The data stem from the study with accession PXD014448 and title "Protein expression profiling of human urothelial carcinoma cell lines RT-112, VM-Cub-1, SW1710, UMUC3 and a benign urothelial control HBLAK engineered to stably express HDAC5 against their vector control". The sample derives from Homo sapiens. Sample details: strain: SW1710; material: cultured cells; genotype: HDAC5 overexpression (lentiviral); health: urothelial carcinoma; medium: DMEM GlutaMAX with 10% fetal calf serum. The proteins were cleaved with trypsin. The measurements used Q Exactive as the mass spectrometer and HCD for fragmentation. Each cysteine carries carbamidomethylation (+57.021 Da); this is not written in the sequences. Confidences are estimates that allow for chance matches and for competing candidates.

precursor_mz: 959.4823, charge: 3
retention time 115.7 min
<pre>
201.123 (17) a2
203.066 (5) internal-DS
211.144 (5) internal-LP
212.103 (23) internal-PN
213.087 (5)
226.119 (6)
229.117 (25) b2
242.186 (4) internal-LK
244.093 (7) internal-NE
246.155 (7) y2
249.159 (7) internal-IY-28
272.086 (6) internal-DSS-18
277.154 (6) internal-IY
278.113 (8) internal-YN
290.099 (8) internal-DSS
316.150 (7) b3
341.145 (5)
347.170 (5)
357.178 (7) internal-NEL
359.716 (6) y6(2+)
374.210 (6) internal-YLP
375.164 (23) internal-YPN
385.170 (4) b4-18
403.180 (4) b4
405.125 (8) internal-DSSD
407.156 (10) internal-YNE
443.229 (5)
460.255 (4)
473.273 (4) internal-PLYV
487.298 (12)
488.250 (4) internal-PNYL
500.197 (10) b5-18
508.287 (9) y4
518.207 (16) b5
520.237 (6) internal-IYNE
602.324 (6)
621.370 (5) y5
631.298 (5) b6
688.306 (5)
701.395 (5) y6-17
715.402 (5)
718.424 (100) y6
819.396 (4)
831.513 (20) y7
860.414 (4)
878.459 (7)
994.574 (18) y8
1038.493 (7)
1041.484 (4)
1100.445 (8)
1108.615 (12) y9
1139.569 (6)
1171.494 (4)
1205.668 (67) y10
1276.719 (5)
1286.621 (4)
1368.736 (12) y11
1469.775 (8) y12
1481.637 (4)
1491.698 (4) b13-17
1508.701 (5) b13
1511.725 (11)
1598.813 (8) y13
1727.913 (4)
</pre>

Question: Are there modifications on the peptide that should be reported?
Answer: No reportable modification.

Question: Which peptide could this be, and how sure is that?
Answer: {"LDSSDIYNELKETYPNYLPLYVAR": "secure, 99%"}

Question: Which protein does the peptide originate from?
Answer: Tripeptidyl-peptidase 2 (TPP2, P29144), residues 1036 to 1059.